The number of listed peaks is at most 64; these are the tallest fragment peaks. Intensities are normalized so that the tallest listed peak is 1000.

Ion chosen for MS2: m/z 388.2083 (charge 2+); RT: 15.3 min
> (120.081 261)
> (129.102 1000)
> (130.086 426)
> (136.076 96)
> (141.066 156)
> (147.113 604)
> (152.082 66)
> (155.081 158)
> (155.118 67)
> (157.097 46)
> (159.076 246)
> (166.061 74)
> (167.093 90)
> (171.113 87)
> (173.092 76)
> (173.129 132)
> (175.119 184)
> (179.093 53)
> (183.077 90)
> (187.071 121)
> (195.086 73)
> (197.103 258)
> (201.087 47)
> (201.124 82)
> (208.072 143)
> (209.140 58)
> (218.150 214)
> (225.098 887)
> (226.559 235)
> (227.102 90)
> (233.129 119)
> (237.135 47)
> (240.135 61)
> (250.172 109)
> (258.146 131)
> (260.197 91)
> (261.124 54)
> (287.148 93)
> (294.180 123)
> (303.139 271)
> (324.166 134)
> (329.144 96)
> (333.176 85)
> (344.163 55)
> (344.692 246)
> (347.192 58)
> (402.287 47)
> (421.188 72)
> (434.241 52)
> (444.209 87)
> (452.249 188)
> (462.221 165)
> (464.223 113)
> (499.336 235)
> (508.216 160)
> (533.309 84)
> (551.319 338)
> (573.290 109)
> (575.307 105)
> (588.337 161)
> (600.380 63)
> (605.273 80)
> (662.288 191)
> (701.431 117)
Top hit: SHVGTFK - very high, 98%
Formula: C35H54N10O10
Theoretical neutral mass: 774.4024 Da
Backbone bonds with an ion: 5 of 6
Protein: Elongation factor G (Ferpe_0029, H9U9J8)
Protein positions: 54-60
Measured neutral mass: 774.402 Da
Specificity: one end was not made by the enzyme
Residues the ladder does not order: G4-T5
What each peak is:
> (120.081 261) [immonium F]
> (129.102 1000) [y1-18]
> (130.086 426) [y1-17]
> (136.076 96) [none]
> (141.066 156) [none]
> (147.113 604) [y1]
> (152.082 66) [none]
> (155.081 158) [none]
> (155.118 67) [none]
> (157.097 46) [none]
> (159.076 246) [none]
> (166.061 74) [none]
> (167.093 90) [none]
> (171.113 87) [none]
> (173.092 76) [none]
> (173.129 132) [none]
> (175.119 184) [none]
> (179.093 53) [none]
> (183.077 90) [none]
> (187.071 121) [none]
> (195.086 73) [none]
> (197.103 258) [a2]
> (201.087 47) [none]
> (201.124 82) [none]
> (208.072 143) [none]
> (209.140 58) [none]
> (218.150 214) [none]
> (225.098 887) [b2]
> (226.559 235) [none]
> (227.102 90) [none]
> (233.129 119) [none]
> (237.135 47) [none]
> (240.135 61) [internal VGT-18]
> (250.172 109) [none]
> (258.146 131) [internal VGT]
> (260.197 91) [none]
> (261.124 54) [none]
> (287.148 93) [none]
> (294.180 123) [y2]
> (303.139 271) [none]
> (324.166 134) [b3]
> (329.144 96) [none]
> (333.176 85) [none]
> (344.163 55) [none]
> (344.692 246) [y6(2+)]
> (347.192 58) [none]
> (402.287 47) [none]
> (421.188 72) [none]
> (434.241 52) [y4-18]
> (444.209 87) [none]
> (452.249 188) [y4]
> (462.221 165) [none]
> (464.223 113) [b5-18]
> (499.336 235) [none]
> (508.216 160) [none]
> (533.309 84) [y5-18]
> (551.319 338) [y5]
> (573.290 109) [none]
> (575.307 105) [none]
> (588.337 161) [none]
> (600.380 63) [none]
> (605.273 80) [none]
> (662.288 191) [none]
> (701.431 117) [none]

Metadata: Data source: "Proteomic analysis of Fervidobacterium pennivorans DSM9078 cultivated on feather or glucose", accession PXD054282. The sample was sourced from Fervidobacterium pennivorans DSM 9078. Enzyme used for proteolysis: trypsin. Note that the instrument was Orbitrap Exploris 480.